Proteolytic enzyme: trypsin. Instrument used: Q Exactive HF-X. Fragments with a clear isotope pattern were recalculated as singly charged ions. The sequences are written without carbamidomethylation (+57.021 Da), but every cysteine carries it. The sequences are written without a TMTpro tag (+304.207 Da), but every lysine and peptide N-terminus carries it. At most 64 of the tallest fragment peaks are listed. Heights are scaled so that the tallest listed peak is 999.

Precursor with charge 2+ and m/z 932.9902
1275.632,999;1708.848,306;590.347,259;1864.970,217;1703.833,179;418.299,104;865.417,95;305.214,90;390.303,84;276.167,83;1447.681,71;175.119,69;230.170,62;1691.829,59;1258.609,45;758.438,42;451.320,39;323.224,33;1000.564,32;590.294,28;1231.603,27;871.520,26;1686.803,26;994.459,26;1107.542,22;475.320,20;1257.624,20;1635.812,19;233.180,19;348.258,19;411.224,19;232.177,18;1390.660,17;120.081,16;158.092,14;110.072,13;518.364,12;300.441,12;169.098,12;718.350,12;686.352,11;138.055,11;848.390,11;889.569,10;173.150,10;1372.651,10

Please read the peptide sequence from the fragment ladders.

Neutral mass 1863.966 Da (precursor m/z 932.9902, 2+).

y ions: C-terminus first, starting mass water plus a proton (19.018):
y1 175.119: +156.101 = R
y2 276.167: +101.048 = T
y? 590.294: +314.127 = a gap consistent with Q + W
y? 718.350: +128.056 = Q
y? 865.417: +147.067 = F
y? 994.459: +129.042 = E
y? 1107.542: +113.083 = L/I
y? 1275.632: +168.090 = a gap consistent with A + P
y? 1390.660: +115.028 = D
y? 1447.681: +57.021 = G
From the end of the y ladder to the whole peptide (MH+): 417.29 = L/I with the terminal +304.21

With a proton (1.007) as the starting point, the b ladder from the N-terminus reads:
b1 418.299: +417.292 = L/I with the terminal +304.21
b2 475.320: +57.021 = G
b3 590.347: +115.027 = D
b5 758.438: +168.091 = a gap consistent with A + P
b6 871.520: +113.082 = L/I
b7 1000.564: +129.044 = E

Result: LGD[168.091 Da]LEFQ[314.127 Da]TR, incomplete where a mass is shown. Each L may be isoleucine.

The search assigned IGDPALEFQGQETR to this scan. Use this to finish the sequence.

- PA: calculated 168.090, observed 168.091
- GQE: calculated 314.123, observed 314.127
Total: 1863.965 Da calculated, 1863.966 Da from the precursor.

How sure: 0.99
Peak identities:
120.081	imm F
158.092	y1-17
169.098	internal PA
175.119	y1
276.167	y2
305.214	tag ion
390.303	a1
411.224	internal PALE
418.299	b1
475.320	b2
590.294	y5
590.347	b3
686.352	internal PALEFQ
718.350	y6
758.438	b5
848.390	y7-17
865.417	y7
871.520	b6
994.459	y8
1000.564	b7
1107.542	y9
1257.624	y11-18
1258.609	y11-17
1275.632	y11
1372.651	y12-18
1390.660	y12
1447.681	y13
1864.970	p